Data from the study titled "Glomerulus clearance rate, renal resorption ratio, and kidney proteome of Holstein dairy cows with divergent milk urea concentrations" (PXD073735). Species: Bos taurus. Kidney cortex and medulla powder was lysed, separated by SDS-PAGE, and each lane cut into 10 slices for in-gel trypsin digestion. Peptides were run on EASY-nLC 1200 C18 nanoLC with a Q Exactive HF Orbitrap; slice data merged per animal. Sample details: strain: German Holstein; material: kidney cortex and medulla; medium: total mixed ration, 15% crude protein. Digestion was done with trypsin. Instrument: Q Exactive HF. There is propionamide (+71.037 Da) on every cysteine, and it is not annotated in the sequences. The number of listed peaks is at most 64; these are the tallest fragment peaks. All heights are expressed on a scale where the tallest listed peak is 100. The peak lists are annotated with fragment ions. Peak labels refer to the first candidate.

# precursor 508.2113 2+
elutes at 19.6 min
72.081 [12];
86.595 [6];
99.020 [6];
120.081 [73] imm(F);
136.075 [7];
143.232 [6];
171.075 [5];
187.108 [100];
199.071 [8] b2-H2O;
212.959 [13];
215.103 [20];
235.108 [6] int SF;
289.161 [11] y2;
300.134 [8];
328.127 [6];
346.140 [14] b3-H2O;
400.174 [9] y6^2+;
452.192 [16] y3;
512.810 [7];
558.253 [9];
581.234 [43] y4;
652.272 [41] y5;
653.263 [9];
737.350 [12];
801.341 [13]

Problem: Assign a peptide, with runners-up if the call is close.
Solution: ESFAEM[+31.9898]NR 90%